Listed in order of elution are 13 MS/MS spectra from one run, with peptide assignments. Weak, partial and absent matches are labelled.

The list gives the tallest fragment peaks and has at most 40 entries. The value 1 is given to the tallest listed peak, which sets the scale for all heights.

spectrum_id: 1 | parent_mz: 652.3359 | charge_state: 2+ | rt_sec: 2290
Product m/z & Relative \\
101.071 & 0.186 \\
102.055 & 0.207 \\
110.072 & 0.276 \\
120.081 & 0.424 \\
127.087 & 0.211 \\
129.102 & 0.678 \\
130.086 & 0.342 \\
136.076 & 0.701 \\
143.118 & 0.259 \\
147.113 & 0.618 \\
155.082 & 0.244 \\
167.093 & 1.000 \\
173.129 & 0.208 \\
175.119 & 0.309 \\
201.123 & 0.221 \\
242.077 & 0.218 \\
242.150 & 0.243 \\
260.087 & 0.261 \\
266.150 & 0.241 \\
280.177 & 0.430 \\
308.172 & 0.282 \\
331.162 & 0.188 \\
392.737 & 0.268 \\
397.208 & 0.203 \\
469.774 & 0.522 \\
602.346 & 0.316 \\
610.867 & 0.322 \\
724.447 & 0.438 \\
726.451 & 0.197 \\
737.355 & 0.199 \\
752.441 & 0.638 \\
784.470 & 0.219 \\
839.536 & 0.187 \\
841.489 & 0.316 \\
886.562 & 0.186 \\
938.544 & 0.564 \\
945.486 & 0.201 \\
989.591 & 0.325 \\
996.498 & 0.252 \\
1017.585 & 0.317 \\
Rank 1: [+57.0215]-HLDLSNVASYK (20%); alternatively H[+57.0215]LDLSNVASYK (15%); alternatively none of these (65%)
Precursor neutral mass: 1302.657 Da
Peak labels (best match): a1 (167.093) | immonium Y (136.076) | y1-H2O (129.102) | y1 (147.113) | a2 (280.177) | y1-NH3 (130.086) | b2 (308.172) | immonium H (110.072) | y9 (996.498) | y3 (397.208) | b6 (737.355)

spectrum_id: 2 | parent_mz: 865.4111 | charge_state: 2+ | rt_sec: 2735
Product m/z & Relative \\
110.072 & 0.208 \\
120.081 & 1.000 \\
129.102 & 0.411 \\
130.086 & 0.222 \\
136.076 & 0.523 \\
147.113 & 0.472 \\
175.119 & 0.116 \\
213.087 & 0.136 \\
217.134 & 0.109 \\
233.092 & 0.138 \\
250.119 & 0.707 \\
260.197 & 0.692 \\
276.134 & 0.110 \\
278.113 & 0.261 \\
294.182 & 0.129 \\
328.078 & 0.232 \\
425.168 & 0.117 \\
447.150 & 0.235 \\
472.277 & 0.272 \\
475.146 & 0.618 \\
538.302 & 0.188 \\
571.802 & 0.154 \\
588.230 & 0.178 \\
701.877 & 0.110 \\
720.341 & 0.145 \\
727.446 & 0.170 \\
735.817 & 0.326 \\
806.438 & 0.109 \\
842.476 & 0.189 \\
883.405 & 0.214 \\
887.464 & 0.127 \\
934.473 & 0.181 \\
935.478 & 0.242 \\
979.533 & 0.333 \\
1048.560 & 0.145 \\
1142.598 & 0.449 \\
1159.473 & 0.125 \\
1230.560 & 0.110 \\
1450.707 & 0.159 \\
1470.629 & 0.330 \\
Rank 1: DN[-17.0265]DFIYHDRVPDLK (70%); alternatively none of these (30%)
Precursor neutral mass: 1728.808 Da
Peak labels: immonium F (120.081) | y2 (260.197) | b4 (475.146) | immonium Y (136.076) | y1 (147.113) | y9 (1142.598) | y1-H2O (129.102) | y8 (979.533) | b12 (1470.629) | b12²⁺ (735.817) | y4 (472.277) | a4 (447.150) | b3 (328.078) | y1-NH3 (130.086) | immonium H (110.072) | y7 (842.476) | b5 (588.230) | y6 (727.446) | y9²⁺ (571.802) | int. PD (213.087) | b9 (1159.473) | y11²⁺ (701.877)

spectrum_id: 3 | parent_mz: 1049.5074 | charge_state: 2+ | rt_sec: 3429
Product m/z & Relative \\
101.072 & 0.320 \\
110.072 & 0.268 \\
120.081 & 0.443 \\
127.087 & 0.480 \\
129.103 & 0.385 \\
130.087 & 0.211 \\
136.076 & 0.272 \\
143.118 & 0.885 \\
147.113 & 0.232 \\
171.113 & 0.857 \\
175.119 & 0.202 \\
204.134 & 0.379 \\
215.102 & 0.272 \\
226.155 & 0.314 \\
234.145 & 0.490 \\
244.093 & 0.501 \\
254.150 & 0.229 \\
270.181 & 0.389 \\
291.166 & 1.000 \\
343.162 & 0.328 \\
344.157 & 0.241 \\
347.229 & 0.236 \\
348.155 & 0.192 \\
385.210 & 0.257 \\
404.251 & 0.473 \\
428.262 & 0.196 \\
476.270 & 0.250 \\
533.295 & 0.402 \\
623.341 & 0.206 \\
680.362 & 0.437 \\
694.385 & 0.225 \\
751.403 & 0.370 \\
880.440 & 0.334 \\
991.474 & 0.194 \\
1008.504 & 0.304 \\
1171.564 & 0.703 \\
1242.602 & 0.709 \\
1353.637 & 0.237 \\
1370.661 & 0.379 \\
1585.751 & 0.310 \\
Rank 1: GIVDQSQQAYQEAFE[+57.0215]ISK (60%); alternatively GIVDQSQQAYQE[+57.0215]AFEISK (5%); alternatively none of these (35%)
Precursor neutral mass: 2097.000 Da
Peak labels (best match): a2 (143.118) | b2 (171.113) | y10 (1242.602) | y9 (1171.564) | int. DQ (244.093) | y2 (234.145) | immonium F (120.081) | y5 (680.362) | y4 (533.295) | b3 (270.181) | y1-H2O (129.103) | y11 (1370.661) | y6 (751.403) | y7 (880.440) | int. VDQ (343.162) | immonium Q (101.072) | y13 (1585.751) | y8 (1008.504) | int. VD (215.102) | immonium Y (136.076) | b4 (385.210) | int. QSQ (344.157) | y11-NH3 (1353.637) | y3 (347.229) | y1 (147.113) | y1-NH3 (130.087) | y8-NH3 (991.474) | int. EAF (348.155)

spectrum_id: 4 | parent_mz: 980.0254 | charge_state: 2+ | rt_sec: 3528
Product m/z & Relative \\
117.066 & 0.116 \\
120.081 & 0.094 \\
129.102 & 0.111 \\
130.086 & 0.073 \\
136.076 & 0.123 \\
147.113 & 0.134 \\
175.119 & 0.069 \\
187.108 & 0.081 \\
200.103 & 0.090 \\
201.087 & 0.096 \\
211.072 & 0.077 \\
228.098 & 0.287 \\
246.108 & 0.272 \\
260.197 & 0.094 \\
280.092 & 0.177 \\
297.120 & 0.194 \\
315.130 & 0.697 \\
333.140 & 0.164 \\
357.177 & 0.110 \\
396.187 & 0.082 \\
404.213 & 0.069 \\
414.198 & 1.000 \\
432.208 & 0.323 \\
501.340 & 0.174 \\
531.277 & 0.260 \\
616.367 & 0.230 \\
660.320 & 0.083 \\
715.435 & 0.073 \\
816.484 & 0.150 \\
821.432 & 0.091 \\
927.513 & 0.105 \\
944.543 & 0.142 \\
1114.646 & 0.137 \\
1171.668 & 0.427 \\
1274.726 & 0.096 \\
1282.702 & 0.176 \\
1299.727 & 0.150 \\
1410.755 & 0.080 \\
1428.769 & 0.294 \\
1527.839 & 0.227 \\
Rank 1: [+57.0215]-STSVVEQGGIQTVDQLIK (75%); alternatively none of these (25%)
Precursor neutral mass: 1958.036 Da
Peak labels: b4-H2O (414.198) | b3-H2O (315.130) | y11 (1171.668) | b4 (432.208) | y13 (1428.769) | b2-H2O (228.098) | b2 (246.108) | b5 (531.277) | y5 (616.367) | y14 (1527.839) | y12-NH3 (1282.702) | y4 (501.340) | b3 (333.140) | y12 (1299.727) | y7 (816.484) | y8 (944.543) | y10 (1114.646) | y1 (147.113) | a1 (117.066) | y1-H2O (129.102) | int. VEQ (357.177) | y8-NH3 (927.513) | y2 (260.197) | b6 (660.320) | int. SV (187.108) | y13-H2O (1410.755) | y6 (715.435) | y1-NH3 (130.086) | a4 (404.213)

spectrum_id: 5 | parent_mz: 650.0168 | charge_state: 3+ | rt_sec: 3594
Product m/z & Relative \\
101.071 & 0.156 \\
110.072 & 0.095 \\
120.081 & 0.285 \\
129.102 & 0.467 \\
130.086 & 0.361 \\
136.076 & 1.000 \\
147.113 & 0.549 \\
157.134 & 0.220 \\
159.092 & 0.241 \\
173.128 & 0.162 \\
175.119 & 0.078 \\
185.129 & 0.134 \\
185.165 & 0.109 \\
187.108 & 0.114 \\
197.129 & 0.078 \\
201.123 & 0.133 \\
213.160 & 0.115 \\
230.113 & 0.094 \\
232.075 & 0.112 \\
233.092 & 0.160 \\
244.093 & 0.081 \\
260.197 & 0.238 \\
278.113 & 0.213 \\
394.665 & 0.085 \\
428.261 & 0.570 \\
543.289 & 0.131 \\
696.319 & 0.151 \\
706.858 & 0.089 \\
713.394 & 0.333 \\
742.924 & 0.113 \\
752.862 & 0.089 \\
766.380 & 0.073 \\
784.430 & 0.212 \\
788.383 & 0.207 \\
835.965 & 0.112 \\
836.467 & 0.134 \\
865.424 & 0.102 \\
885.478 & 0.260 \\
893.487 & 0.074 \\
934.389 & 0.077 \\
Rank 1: YNWK[+57.0215]ENLDRDIALLK (20%); alternatively YNWKENLD[+57.0215]RDIALLK (15%); alternatively YNWKENLDRD[+57.0215]IALLK (15%); alternatively YNWKE[+57.0215]NLDRDIALLK (15%); alternatively none of these (35%)
Precursor neutral mass: 1947.029 Da
Peak labels (best match): immonium Y (136.076) | y1 (147.113) | y1-H2O (129.102) | y1-NH3 (130.086) | immonium W (159.092) | y2 (260.197) | int. IA-CO (157.134) | b2 (278.113) | b12²⁺ (788.383) | b10²⁺ (696.319) | y13²⁺ M+1 (836.467) | int. IA (185.129) | y12²⁺ (742.924) | y13²⁺ (835.965) | b11²⁺ (752.862) | int. EN (244.093)

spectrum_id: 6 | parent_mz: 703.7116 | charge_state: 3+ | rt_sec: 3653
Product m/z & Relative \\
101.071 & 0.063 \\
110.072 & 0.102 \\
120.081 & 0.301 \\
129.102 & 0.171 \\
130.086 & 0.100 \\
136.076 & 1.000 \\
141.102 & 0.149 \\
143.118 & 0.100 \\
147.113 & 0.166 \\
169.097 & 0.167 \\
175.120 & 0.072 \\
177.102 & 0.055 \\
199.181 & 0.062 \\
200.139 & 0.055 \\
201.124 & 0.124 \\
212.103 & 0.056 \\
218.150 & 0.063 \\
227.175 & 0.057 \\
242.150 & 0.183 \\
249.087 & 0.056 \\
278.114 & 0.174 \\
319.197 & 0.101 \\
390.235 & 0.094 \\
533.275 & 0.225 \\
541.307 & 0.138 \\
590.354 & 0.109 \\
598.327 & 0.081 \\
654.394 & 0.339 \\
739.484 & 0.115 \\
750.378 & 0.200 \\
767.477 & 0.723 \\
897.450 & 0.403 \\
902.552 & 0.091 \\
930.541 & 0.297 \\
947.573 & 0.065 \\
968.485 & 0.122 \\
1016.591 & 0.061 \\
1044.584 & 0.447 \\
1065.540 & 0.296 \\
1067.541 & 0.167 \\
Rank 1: [+57.0215]-VRVELLYNPAFC[+57.0215]SLATAK (65%); alternatively VRVE[+57.0215]LLYNPAFC[+57.0215]SLATAK (10%); alternatively none of these (25%)
Precursor neutral mass: 2108.113 Da
Peak labels (best match): immonium Y (136.076) | b6 (767.477) | b8 (1044.584) | y8 (897.450) | b5 (654.394) | immonium F (120.081) | b7 (930.541) | y10 (1065.540) | y10²⁺ (533.275) | y7 (750.378) | int. YN (278.114) | a1 (129.102) | int. PA (169.097) | y1 (147.113) | int. PA-CO (141.102) | b4 (541.307) | y2-NH3 (201.124) | y9 (968.485) | a6 (739.484) | y6 (590.354) | y3 (319.197) | y1-NH3 (130.086) | y4 (390.235) | a7 (902.552) | b10-NH3²⁺ (598.327) | y2 (218.150) | int. LL-CO (199.181) | a8 (1016.591) | int. LL (227.175) | int. NP (212.103) | y2-H2O (200.139)

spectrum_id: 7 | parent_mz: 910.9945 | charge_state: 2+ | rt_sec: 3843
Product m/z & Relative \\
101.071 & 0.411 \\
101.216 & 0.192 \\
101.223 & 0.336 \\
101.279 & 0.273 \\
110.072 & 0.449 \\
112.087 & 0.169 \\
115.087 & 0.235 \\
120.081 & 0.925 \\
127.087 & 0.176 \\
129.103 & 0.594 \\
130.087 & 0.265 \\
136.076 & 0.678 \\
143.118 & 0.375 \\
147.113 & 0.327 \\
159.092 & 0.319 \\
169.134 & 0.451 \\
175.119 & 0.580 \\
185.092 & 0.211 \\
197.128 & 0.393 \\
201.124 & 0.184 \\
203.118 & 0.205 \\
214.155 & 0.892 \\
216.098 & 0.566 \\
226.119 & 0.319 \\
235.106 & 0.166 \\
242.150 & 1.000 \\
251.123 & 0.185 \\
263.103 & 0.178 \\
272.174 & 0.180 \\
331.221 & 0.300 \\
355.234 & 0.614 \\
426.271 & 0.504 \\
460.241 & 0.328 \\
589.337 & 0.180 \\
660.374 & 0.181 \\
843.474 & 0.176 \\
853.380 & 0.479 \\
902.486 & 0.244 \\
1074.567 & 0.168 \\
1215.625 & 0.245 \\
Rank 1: [+57.0215]-ALLAYAFALAGNQERR (40%); alternatively none of these (60%)
Precursor neutral mass: 1819.974 Da
Peak labels: b2 (242.150) | immonium F (120.081) | a2 (214.155) | immonium Y (136.076) | b3 (355.234) | y1 (175.119) | b4 (426.271) | a1 (101.071) | y2 (331.221) | y11-NH3 (1215.625) | precursor-NH3²⁺ (902.486) | b6 (660.374) | b5 (589.337) | immonium R-NH3 (112.087) | int. AY (235.106)

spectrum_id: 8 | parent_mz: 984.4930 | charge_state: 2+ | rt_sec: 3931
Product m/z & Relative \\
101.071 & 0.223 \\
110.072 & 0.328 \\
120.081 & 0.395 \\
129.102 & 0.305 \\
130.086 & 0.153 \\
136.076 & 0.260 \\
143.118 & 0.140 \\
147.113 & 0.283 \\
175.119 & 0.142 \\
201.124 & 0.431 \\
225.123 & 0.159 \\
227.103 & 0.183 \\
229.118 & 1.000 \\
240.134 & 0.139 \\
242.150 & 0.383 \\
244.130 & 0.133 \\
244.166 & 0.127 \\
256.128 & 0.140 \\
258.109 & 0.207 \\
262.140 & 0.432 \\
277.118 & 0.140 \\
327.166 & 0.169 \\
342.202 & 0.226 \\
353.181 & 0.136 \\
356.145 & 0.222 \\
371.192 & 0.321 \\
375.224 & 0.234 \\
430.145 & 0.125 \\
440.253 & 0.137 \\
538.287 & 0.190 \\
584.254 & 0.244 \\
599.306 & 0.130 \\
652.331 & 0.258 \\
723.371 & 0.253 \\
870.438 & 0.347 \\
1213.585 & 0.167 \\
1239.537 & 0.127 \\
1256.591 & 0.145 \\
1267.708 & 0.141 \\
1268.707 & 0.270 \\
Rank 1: VELQELNDR[+0.9840]FANYIDK (90%)
Precursor error: +4.0 ppm; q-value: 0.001; Precursor neutral mass: 1966.971 Da
Peak labels: b2 (229.118) | y2 (262.140) | a2 (201.124) | immonium F (120.081) | int. LQ (242.150) | y7 (870.438) | int. ELQ (371.192) | y1-H2O (129.102) | y1 (147.113) | immonium Y (136.076) | y5 (652.331) | y6 (723.371) | y3 (375.224) | b3 (342.202) | immonium Q (101.071) | int. QE (258.109) | y4 (538.287) | y1-NH3 (130.086) | y10 (1256.591) | int. ELQ-H2O (353.181) | y2-H2O (244.130) | b5 (599.306)

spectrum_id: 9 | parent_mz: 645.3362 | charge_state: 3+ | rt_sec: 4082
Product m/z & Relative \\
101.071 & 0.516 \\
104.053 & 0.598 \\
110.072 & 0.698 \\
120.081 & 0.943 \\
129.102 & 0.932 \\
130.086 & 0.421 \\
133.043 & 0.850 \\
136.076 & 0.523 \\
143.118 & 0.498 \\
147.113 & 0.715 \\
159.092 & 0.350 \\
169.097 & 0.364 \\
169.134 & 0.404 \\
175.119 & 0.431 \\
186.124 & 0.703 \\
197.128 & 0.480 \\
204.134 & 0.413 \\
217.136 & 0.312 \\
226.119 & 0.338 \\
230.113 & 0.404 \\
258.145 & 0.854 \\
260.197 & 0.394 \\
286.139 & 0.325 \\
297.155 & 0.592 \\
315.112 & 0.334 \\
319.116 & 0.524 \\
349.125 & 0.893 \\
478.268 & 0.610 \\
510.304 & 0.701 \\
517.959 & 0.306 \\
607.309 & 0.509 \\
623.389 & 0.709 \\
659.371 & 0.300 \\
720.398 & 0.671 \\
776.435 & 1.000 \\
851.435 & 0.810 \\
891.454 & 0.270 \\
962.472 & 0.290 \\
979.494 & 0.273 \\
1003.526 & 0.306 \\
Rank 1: [+57.0215]-AGKPVIC[+57.0215]ATQMLESMIK (65%); alternatively AGK[+57.0215]PVIC[+57.0215]ATQMLESMIK (5%); alternatively none of these (30%)
Precursor neutral mass: 1932.987 Da
Peak labels (best match): y1-H2O (129.102) | immonium C(cam) (133.043) | y7 (851.435) | y1 (147.113) | b6 (623.389) | b5 (510.304) | y6 (720.398) | y4 (478.268) | immonium M (104.053) | b3-NH3 (297.155) | a1 (101.071) | y5 (607.309) | y1-NH3 (130.086) | y2 (260.197) | y8-NH3 (962.472) | y8 (979.494)

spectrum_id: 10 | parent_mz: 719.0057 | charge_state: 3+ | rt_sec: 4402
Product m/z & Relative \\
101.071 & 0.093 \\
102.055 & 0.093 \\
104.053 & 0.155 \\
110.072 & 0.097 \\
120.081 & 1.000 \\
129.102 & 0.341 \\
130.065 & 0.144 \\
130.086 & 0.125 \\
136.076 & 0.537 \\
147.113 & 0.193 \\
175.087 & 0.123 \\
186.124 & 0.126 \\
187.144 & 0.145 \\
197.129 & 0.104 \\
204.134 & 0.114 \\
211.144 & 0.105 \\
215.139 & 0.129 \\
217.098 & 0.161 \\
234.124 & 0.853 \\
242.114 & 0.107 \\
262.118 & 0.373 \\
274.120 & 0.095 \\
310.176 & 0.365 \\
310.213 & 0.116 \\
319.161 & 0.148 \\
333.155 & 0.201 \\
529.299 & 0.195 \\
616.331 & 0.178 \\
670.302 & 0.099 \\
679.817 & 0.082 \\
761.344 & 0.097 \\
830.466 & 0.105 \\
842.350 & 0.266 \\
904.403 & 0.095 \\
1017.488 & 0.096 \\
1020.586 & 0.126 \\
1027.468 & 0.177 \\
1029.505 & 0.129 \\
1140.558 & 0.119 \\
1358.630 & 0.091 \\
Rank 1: NFATSLYSMIK[+57.0215]GDTSGDYK (70%); alternatively none of these (30%)
Precursor neutral mass: 2153.995 Da
Peak labels: immonium F (120.081) | a2 (234.124) | immonium Y (136.076) | b2 (262.118) | y2 (310.176) | y1-H2O (129.102) | y8 (842.350) | b3 (333.155) | y1 (147.113) | y9 (1027.468) | immonium M (104.053) | y1-NH3 (130.086) | y10 (1140.558) | y6 (670.302) | y13²⁺ (761.344) | y12 (1358.630) | y12²⁺ (679.817)

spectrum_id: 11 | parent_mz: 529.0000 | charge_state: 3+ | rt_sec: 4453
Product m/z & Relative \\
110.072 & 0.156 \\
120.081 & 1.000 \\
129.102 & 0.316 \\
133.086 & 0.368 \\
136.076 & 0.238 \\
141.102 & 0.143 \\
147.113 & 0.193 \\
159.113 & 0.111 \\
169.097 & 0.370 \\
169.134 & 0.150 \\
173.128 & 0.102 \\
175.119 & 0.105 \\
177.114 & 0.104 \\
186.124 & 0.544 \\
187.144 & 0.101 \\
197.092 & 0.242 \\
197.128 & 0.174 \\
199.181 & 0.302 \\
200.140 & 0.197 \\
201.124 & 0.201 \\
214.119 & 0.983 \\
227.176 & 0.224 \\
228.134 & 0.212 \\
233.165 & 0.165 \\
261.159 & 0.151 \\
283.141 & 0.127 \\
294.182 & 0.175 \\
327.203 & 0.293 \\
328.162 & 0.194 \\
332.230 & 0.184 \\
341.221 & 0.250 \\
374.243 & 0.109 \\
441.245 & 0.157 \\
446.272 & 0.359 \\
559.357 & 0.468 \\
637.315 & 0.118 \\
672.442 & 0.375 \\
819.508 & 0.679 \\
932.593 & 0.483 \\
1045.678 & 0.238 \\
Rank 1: VNVNLLIFLLNK[+57.0215]K (90%)
Precursor error: +1.2 ppm; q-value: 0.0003; Precursor neutral mass: 1583.978 Da
Peak labels: immonium F (120.081) | b2 (214.119) | y6 (819.508) | a2 (186.124) | y7 (932.593) | y4 (559.357) | y5 (672.442) | y3 (446.272) | y1-H2O (129.102) | int. LL-CO (199.181) | int. VNL (327.203) | int. NLL (341.221) | b2-NH3 (197.092) | y8 (1045.678) | int. LL (227.176) | int. NL (228.134) | int. NL-CO (200.140) | int. NVN (328.162) | y1 (147.113) | y2 (332.230) | int. IF-CO (233.165) | int. NVNL (441.245) | int. IF (261.159) | int. LIF (374.243)

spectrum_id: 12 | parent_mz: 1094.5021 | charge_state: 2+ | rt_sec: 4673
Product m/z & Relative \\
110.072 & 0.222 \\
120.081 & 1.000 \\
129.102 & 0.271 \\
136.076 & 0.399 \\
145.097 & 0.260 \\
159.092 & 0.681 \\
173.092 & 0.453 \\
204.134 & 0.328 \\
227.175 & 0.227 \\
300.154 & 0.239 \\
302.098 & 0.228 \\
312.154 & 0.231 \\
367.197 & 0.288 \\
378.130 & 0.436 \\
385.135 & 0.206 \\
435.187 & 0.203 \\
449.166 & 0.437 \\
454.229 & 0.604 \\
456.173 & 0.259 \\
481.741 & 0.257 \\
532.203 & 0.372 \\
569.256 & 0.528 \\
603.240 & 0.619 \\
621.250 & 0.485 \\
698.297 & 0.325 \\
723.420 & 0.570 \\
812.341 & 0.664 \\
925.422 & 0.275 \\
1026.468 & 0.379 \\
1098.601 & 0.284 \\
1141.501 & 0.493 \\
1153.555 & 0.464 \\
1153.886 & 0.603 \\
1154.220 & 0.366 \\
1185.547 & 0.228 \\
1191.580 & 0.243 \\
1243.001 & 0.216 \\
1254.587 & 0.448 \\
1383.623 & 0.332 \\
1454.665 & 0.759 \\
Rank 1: unidentified
Precursor neutral mass: 2186.990 Da

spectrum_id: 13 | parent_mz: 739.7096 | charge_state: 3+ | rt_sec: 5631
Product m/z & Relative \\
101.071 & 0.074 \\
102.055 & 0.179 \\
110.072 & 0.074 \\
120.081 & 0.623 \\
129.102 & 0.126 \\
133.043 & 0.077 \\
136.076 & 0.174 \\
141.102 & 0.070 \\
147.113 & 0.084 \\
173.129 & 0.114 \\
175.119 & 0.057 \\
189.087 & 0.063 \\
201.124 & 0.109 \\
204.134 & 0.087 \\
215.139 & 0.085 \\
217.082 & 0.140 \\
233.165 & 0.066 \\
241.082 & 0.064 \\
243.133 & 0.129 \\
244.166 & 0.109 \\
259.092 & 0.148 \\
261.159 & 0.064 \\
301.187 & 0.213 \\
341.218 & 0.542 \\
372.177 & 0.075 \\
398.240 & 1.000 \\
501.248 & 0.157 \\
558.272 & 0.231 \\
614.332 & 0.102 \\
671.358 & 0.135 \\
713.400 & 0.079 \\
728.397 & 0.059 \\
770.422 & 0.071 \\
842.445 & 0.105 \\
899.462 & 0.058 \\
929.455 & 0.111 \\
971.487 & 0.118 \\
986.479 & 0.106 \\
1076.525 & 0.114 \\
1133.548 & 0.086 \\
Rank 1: no reliable match
Precursor neutral mass: 2216.107 Da

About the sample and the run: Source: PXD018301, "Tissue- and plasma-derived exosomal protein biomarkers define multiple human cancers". Organisms in this study: Homo sapiens and Mus musculus. For digestion, trypsin was used. The technique used to fragment the peptides was HCD.